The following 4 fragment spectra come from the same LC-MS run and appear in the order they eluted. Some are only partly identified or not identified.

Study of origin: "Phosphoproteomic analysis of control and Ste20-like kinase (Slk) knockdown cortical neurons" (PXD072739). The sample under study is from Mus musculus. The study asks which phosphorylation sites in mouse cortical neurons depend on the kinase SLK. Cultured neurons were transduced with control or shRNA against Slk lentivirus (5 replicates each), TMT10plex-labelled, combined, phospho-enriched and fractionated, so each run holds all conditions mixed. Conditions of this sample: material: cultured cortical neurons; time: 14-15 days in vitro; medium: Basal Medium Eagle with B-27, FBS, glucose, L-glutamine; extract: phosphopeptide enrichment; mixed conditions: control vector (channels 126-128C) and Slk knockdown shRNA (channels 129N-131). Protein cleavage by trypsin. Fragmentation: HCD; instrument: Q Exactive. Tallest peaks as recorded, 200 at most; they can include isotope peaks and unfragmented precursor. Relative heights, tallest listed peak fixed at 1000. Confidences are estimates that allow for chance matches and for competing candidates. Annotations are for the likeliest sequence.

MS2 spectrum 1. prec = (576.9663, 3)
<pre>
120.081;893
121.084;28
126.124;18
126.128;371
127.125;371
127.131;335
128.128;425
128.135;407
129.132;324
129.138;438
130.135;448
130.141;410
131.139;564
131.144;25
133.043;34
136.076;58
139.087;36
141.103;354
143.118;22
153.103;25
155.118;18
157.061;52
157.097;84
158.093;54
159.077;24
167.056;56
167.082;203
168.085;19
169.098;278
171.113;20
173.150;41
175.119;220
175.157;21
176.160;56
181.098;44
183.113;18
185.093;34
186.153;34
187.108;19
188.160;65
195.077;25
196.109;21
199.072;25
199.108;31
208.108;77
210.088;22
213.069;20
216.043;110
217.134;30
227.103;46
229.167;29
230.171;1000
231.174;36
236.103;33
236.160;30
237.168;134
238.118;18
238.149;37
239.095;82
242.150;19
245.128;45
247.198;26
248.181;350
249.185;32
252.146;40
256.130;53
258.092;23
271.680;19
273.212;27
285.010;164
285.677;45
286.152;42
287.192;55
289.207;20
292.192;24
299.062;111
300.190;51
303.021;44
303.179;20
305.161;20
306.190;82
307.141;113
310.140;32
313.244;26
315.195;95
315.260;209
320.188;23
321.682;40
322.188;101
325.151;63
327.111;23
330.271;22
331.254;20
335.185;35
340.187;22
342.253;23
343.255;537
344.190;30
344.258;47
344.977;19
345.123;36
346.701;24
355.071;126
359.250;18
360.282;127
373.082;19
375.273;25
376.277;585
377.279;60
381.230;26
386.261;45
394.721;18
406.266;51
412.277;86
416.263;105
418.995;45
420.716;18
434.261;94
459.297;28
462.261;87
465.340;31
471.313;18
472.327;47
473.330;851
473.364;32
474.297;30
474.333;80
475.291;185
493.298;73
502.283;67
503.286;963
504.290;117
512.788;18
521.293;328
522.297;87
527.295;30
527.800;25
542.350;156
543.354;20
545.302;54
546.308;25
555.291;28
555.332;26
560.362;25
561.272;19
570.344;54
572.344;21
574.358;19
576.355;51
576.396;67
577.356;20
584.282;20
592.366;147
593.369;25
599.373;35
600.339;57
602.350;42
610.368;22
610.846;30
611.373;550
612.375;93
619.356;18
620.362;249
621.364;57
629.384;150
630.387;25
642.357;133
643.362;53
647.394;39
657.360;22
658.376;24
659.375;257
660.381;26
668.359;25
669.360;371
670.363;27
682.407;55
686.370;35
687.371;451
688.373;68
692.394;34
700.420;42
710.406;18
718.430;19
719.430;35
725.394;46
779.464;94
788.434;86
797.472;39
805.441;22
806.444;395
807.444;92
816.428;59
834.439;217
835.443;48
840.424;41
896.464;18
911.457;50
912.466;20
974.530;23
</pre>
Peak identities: 376.277 y1 | 473.330 y2 | 237.168 y2^2+ | 343.255 b1 | 503.286 b2 | 600.339 b3 | 687.371 b4 | 834.439 b5 | 359.250 y1-NH3 | 542.350 y3-H3PO4 | 271.680 y3-H3PO4^2+ | 629.384 y4-H3PO4 | 315.195 y4-H3PO4^2+ | 700.420 y5-H3PO4 | 797.472 y6-H3PO4 | 669.360 b4-H2O | 816.428 b5-H2O | 315.260 a1 | 475.291 a2 | 572.344 a3 | 659.375 a4 | 806.444 a5 | 141.103 internal-PA-CO | 157.097 internal-PS-CO | 159.077 internal-AS | 167.082 internal-PS-H2O | 169.098 internal-PA | 185.093 internal-PS | 217.134 internal-FP-CO | 238.118 internal-PAS-H2O | 245.128 internal-FP | 256.130 internal-PAS | 258.092 internal-C(cam)P | 327.111 internal-C(cam)PS-H2O | 345.123 internal-C(cam)PS | 120.081 immonium F | 133.043 immonium C(cam) | 230.171 cleaved tag | 126.124 tag reporter | 126.128 tag reporter | 127.125 tag reporter | 127.131 tag reporter | 128.128 tag reporter | 128.135 tag reporter | 129.132 tag reporter | 129.138 tag reporter | 130.135 tag reporter | 130.141 tag reporter | 131.139 tag reporter | 131.144 tag reporter | 121.084 immonium F isotope | 168.085 internal-PS-H2O isotope | 231.174 cleaved tag isotope | 344.258 b1 isotope | 377.279 y1 isotope | 474.333 y2 isotope | 504.290 b2 isotope | 543.354 y3-H3PO4 isotope | 630.387 y4-H3PO4 isotope | 660.381 a4 isotope | 670.363 b4-H2O isotope | 688.373 b4 isotope | 807.444 a5 isotope | 835.443 b5 isotope
Candidate sequences: {"(tmt)-LC(cam)PSFPASS(ph)PK(tmt)": "very likely, 95%"}

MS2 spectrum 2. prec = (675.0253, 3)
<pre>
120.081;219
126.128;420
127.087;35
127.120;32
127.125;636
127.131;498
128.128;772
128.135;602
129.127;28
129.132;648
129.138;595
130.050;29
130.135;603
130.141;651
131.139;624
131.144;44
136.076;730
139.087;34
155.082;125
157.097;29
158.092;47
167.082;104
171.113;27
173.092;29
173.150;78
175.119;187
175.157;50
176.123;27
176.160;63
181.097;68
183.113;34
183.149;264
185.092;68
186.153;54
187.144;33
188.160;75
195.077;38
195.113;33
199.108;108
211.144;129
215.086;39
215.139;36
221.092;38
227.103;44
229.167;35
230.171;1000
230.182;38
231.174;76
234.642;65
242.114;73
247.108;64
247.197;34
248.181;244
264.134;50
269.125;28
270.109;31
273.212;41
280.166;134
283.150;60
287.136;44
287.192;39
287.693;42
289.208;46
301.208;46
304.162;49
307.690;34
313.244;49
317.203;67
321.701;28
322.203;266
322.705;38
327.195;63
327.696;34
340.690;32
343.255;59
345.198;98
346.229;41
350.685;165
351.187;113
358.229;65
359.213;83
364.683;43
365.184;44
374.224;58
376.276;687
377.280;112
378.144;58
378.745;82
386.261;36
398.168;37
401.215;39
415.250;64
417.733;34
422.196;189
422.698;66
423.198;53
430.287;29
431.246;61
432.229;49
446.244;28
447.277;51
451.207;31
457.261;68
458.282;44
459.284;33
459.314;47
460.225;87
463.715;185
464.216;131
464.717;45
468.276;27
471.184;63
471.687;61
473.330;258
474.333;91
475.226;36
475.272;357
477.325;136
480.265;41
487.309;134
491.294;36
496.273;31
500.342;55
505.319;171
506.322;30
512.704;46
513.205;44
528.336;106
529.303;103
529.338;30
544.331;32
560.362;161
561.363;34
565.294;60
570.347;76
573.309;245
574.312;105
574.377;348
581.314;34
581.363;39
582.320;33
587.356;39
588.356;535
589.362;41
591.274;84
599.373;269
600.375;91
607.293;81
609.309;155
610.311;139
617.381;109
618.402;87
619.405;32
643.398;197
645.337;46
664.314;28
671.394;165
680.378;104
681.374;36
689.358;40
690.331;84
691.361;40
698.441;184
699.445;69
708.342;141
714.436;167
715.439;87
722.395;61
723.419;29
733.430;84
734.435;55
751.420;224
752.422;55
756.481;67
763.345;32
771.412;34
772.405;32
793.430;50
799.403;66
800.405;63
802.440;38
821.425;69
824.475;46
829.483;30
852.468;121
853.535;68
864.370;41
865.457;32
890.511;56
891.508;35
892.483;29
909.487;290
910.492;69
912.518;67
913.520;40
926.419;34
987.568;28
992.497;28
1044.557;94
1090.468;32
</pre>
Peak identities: 376.276 y1 | 477.325 y2 | 574.377 y3 | 287.693 y3^2+ | 287.192 b1 | 374.224 b2 | 475.272 b3 | 588.356 b4 | 751.420 b5 | 852.468 b6 | 909.487 b7 | 459.314 y2-H2O | 643.398 y4-H3PO4 | 322.203 y4-H3PO4^2+ | 756.481 y5-H3PO4 | 378.745 y5-H3PO4^2+ | 853.535 y6-H3PO4 | 457.261 b3-H2O | 570.347 b4-H2O | 346.229 a2 | 447.277 a3 | 560.362 a4 | 824.475 a6 | 378.144 internal-PLS(ph) | 136.076 immonium Y | 230.171 cleaved tag | 126.128 tag reporter | 127.120 tag reporter | 127.125 tag reporter | 127.131 tag reporter | 128.128 tag reporter | 128.135 tag reporter | 129.127 tag reporter | 129.132 tag reporter | 129.138 tag reporter | 130.135 tag reporter | 130.141 tag reporter | 131.139 tag reporter | 131.144 tag reporter | 231.174 cleaved tag isotope | 322.705 y4-H3PO4^2+ isotope | 377.280 y1 isotope | 561.363 a4 isotope | 589.362 b4 isotope | 752.422 b5 isotope | 910.492 b7 isotope
Candidate sequences: {"(tmt)-GSTIYTGYPLS(ph)PTK(tmt)": "near certain, 99%"}

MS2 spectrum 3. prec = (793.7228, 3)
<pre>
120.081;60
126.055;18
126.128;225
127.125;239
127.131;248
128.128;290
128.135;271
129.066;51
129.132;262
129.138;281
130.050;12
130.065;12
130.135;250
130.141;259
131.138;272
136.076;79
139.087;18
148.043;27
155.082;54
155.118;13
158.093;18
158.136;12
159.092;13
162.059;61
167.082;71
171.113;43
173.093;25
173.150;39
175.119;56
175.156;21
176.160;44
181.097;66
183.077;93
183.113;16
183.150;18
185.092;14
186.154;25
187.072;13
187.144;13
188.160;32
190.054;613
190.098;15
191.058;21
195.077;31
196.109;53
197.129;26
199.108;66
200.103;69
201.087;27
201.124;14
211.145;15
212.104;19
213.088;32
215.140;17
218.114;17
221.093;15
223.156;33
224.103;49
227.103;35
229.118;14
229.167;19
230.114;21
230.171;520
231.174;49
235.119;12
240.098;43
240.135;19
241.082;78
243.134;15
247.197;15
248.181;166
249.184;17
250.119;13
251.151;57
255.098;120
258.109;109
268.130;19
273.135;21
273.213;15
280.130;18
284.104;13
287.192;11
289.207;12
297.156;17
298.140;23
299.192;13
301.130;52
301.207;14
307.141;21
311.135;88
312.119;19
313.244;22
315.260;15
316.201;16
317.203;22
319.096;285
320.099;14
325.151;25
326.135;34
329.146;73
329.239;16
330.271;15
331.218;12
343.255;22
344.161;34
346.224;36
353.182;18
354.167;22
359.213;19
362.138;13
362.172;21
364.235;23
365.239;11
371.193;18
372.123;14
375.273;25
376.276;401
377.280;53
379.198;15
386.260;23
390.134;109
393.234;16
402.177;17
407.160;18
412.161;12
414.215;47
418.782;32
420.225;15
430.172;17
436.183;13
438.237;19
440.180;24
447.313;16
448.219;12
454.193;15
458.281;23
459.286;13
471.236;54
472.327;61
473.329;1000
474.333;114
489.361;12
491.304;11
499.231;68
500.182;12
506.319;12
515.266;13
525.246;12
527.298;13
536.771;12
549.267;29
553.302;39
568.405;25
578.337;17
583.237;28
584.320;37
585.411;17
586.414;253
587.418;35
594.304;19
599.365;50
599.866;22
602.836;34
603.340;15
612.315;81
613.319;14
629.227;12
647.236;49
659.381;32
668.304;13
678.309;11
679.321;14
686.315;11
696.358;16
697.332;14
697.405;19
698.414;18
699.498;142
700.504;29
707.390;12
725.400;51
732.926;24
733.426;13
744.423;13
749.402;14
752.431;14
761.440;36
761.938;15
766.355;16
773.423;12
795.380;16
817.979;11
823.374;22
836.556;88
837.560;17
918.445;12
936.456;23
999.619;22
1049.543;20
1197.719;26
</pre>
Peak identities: 376.276 y1 | 473.329 y2 | 586.414 y3 | 699.498 y4 | 836.556 y5 | 418.782 y5^2+ | 999.619 y6 | 1197.719 y8 | 599.365 y8^2+ | 190.054 b1 | 319.096 b2 | 390.134 b3 | 647.236 b5 | 568.405 y3-H2O | 732.926 y11-H3PO4^2+ | 761.440 y12-H3PO4^2+ | 817.979 y13-H3PO4^2+ | 255.098 b2-CH4SO | 326.135 b3-CH4SO | 372.123 b3-H2O | 454.193 b4-CH4SO | 500.182 b4-H2O | 583.237 b5-CH4SO | 629.227 b5-H2O | 162.059 a1 | 362.138 a3 | 171.113 internal-LG | 173.093 internal-EA-CO | 181.097 internal-PT-H2O | 183.077 internal-EA-H2O | 183.150 internal-LP-CO | 199.108 internal-PT | 200.103 internal-AQ | 201.087 internal-EA | 211.145 internal-LP | 215.140 internal-EL-CO | 223.156 internal-HL-CO | 230.114 internal-QE-CO | 240.098 internal-QE-H2O | 243.134 internal-EL | 251.151 internal-HL | 258.109 internal-QE | 273.135 internal-YH-CO | 301.130 internal-YH | 311.135 internal-EAQ-H2O | 329.146 internal-EAQ | 344.161 internal-PTY-H2O | 353.182 internal-QEL-H2O | 362.172 internal-PTY | 364.235 internal-HLL | 371.193 internal-QEL | 402.177 internal-TYH | 414.215 internal-YHL | 499.231 internal-PTYH | 527.298 internal-YHLL | 612.315 internal-PTYHL | 697.332 internal-PTPTYH | 725.400 internal-PTYHLL | 136.076 immonium Y | 230.171 cleaved tag | 126.128 tag reporter | 127.125 tag reporter | 127.131 tag reporter | 128.128 tag reporter | 128.135 tag reporter | 129.132 tag reporter | 129.138 tag reporter | 130.135 tag reporter | 130.141 tag reporter | 131.138 tag reporter | 191.058 b1 isotope | 231.174 cleaved tag isotope | 320.099 b2 isotope | 365.239 internal-HLL isotope | 377.280 y1 isotope | 474.333 y2 isotope | 587.418 y3 isotope | 599.866 y8^2+ isotope | 613.319 internal-PTYHL isotope | 700.504 y4 isotope | 733.426 y11-H3PO4^2+ isotope | 761.938 y12-H3PO4^2+ isotope | 837.560 y5 isotope
Candidate sequences: {"(ac)-M(ox)EAQELGS(ph)PTPTYHLLPK(tmt)": "toss-up, 55%", "(ac)-M(ox)EAQELGSPT(ph)PTYHLLPK(tmt)": "toss-up, 45%"}
The doubt is over which residue is modified.

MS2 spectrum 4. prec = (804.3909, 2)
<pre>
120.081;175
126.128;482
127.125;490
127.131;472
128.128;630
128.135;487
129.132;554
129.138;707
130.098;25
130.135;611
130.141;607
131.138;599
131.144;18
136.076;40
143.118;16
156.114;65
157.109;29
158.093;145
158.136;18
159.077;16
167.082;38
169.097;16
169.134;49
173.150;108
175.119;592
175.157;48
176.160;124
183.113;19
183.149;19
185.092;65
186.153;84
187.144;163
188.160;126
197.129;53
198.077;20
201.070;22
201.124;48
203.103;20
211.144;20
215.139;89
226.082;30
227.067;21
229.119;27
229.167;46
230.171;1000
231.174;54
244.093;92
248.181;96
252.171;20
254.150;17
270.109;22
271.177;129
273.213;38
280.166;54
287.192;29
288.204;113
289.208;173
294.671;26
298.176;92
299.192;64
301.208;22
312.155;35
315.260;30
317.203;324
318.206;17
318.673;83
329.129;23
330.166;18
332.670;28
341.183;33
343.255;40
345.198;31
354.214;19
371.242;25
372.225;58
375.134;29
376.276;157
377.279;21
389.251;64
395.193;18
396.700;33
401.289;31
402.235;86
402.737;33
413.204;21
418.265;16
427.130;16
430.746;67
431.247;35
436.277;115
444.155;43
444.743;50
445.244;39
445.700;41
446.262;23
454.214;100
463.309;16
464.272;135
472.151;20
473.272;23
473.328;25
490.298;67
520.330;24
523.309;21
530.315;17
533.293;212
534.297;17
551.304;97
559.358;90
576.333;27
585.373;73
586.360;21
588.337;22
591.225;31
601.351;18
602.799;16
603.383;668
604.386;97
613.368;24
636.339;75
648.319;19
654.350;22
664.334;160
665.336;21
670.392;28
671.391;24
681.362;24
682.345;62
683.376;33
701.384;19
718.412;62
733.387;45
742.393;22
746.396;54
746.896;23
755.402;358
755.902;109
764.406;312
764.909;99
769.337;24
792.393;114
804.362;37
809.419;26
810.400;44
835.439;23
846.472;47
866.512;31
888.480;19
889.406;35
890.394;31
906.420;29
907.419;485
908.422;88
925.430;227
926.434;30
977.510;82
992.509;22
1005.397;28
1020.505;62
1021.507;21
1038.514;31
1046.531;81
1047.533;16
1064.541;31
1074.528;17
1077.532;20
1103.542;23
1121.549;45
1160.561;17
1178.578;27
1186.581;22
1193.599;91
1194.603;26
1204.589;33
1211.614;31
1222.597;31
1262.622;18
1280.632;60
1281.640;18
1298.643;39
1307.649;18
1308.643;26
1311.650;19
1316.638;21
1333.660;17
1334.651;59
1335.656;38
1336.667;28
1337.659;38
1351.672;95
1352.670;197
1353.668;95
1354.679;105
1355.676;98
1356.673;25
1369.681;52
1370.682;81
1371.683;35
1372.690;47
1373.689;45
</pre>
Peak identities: 175.119 y1 | 288.204 y2 | 389.251 y3 | 490.298 y4 | 603.383 y5 | 718.412 y6 | 846.472 y7 | 977.510 y8 | 317.203 b1 | 464.272 b2 | 1005.397 b6 | 157.109 y1-H2O | 158.093 y1-NH3 | 271.177 y2-NH3 | 371.242 y3-H2O | 372.225 y3-NH3 | 473.272 y4-NH3 | 585.373 y5-H2O | 586.360 y5-NH3 | 701.384 y6-NH3 | 1046.531 y9-H3PO4 | 1193.599 y10-H3PO4 | 446.262 b2-H2O | 533.293 b3-H3PO4 | 664.334 b4-H3PO4 | 792.393 b5-H3PO4 | 907.419 b6-H3PO4 | 1020.505 b7-H3PO4 | 1121.549 b8-H3PO4 | 1222.597 b9-H3PO4 | 289.208 a1 | 436.277 a2 | 755.402 precursor-H3PO4^2+ | 185.092 internal-TT-H2O | 187.144 internal-LT-CO | 197.129 internal-LT-H2O | 201.124 internal-DL-CO | 203.103 internal-TT | 215.139 internal-LT | 229.119 internal-DL | 244.093 internal-QD | 312.155 internal-DLT-H2O | 330.166 internal-DLT | 375.134 internal-MQD | 120.081 immonium F | 230.171 cleaved tag | 126.128 tag reporter | 127.125 tag reporter | 127.131 tag reporter | 128.128 tag reporter | 128.135 tag reporter | 129.132 tag reporter | 129.138 tag reporter | 130.135 tag reporter | 130.141 tag reporter | 131.138 tag reporter | 131.144 tag reporter | 231.174 cleaved tag isotope | 318.206 b1 isotope | 534.297 b3-H3PO4 isotope | 604.386 y5 isotope | 665.336 b4-H3PO4 isotope | 755.902 precursor-H3PO4^2+ isotope | 908.422 b6-H3PO4 isotope | 1021.507 b7-H3PO4 isotope | 1047.533 y9-H3PO4 isotope | 1194.603 y10-H3PO4 isotope
Candidate sequences: {"(tmt)-SFS(ph)MQDLTTIR": "near certain, 99%"}